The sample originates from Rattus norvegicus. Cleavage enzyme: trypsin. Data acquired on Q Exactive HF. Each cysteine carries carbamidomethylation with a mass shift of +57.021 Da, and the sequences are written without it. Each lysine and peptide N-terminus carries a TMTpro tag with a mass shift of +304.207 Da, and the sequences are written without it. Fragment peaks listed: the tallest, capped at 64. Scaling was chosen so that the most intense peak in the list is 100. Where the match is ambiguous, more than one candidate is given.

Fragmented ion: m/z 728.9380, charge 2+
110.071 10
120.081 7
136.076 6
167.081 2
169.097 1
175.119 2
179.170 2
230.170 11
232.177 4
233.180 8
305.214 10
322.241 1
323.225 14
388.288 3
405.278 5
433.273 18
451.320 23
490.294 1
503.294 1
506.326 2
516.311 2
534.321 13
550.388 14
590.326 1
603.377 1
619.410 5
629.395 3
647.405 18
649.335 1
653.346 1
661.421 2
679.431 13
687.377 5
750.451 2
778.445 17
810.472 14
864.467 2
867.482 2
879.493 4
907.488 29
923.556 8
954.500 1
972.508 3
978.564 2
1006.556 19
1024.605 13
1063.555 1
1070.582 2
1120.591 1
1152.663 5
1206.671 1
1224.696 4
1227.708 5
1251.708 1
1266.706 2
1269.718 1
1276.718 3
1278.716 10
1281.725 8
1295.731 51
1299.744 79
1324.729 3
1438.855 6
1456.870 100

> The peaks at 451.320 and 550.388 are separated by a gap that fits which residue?
Between the peaks lies a gap of 99.068, matching valine (V), for which the residue mass is 99.068.

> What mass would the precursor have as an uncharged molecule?
The expression (m/z − 1.00728) × 2 evaluates to 1455.861 Da.

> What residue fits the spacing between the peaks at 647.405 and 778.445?
It works out to 131.040, which fits methionine (M) (residue mass 131.040).

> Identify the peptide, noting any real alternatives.
QTLMEVK
Estimated confidence: confident, 99%
Close rivals: none

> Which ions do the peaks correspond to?
1456.870 [prec]; 907.488 [b5]; 451.320 [y1]; 1006.556 [b6]; 433.273 [b1]; 647.405 [b3]; 778.445 [b4]; 810.472 [y4]; 550.388 [y2]; 679.431 [y3]; 1024.605 [y6]; 534.321 [b2]; 305.214 [cleaved tag]; 923.556 [y5]; 405.278 [a1]; 619.410 [a3]; 879.493 [a5]; 629.395 [b3-H2O]; 978.564 [a6]; 506.326 [a2]; 750.451 [a4]; 661.421 [y3-H2O]; 516.311 [b2-H2O]

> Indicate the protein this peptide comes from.
Hexokinase-1 (Hk1, P05708), residues 482 to 488.